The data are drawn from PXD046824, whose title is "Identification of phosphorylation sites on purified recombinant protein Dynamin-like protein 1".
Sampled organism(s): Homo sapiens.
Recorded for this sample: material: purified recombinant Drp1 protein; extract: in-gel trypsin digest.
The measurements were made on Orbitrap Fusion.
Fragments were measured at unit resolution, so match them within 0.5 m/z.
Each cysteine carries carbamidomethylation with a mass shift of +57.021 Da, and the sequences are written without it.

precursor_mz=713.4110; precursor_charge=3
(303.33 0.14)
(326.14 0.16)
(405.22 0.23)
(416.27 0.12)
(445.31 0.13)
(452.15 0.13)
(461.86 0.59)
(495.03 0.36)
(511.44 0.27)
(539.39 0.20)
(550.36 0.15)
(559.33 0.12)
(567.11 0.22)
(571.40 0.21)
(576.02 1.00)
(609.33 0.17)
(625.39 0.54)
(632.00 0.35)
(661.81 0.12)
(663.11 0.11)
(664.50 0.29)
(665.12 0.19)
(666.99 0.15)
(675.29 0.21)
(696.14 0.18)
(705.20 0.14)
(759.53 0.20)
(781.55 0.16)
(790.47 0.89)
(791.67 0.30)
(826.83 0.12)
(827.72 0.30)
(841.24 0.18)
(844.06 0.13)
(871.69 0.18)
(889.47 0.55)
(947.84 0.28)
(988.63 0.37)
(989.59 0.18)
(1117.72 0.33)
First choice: FPKLHDAIVEVVTCLLRK
How sure: 99%
Alternatives: -
Chemical formula: C98H164N26O25S | Intensity explained: 67% | Cleavages seen: 10 of 17 | Source protein: Dynamin-1-like protein (DNM1L, O00429) | Species: Homo sapiens
What each peak is:
mz,ion
303.33,y2
405.22,b7 2+
416.27,y3
445.31,y7 2+
461.86,b8 2+
495.03,y8 2+
511.44,b9 2+ or y4-H2O
550.36,y9-H2O 2+
559.33,y9 2+
576.02,b10 2+
609.33,y10 2+
625.39,b11 2+
632.00,y16 3+
675.29,b12 2+
790.47,y6
826.83,y14 2+
889.47,y7
947.84,y16 2+
988.63,y8
989.59,y8 13C
1117.72,y9